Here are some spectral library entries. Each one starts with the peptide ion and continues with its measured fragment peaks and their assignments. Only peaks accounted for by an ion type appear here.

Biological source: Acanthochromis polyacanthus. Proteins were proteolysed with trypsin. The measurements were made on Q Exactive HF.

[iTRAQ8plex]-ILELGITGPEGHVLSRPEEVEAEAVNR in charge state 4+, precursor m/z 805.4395
102.055 11 Imm-E
110.072 22 Imm-H
127.087 6 internal GP-CO
143.118 11 internal LG-CO
155.082 8 internal GP
167.093 6 internal GH-CO
171.113 10 internal LG
175.119 23 y_1
195.089 9 internal GH
215.139 8 internal IT
227.103 7 internal PE
243.134 13 internal LE
254.150 9 internal GIT-H2O
272.135 7 y_2-NH3
272.162 6 internal GIT
284.125 10 internal GPE
305.211 14 whole tag
390.299 9 a_1
418.294 69 b_1
459.266 16 y_4
531.378 32 b_2
660.423 72 b_3
773.506 24 b_4
799.911 8 y_14++
830.526 100 b_5
849.445 8 y_15++
887.463 7 y_8
943.614 18 b_6
946.485 8 y_17++
1059.535 10 y_19++
1088.045 13 y_20++
1138.581 13 y_21++
1242.597 10 y_11
How sure: 99%

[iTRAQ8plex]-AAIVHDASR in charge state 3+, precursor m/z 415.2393
110.072 100 Imm-H
112.087 5 Imm-R-NH3
158.092 7 y_1-NH3
175.119 20 y_1
187.071 1 internal DA
237.135 5 internal VH
245.124 5 y_2-NH3
253.092 12 internal HD
262.152 2 y_2
293.139 2 y_5++
305.210 7 whole tag
315.177 2 y_3-H2O
333.188 32 y_3
376.247 45 b_1
419.289 9 a_2
447.285 66 b_2
448.214 31 y_4
532.374 8 a_3
560.369 24 b_3
568.247 2 y_5-NH3
585.273 24 y_5
659.439 5 b_4
684.341 9 y_6
How sure: 99%

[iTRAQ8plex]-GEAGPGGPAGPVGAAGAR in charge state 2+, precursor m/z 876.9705
175.119 83 y_1
305.210 25 whole tag
362.232 72 b_1
463.281 27 a_2
491.274 100 b_2
502.274 32 y_6
562.312 55 b_3
619.333 55 b_4
755.414 35 y_9
830.424 31 b_7
923.501 41 y_11
980.520 30 y_12
1055.538 23 b_10
1134.597 56 y_14
1191.618 72 y_15
1262.658 64 y_16
How sure: 99%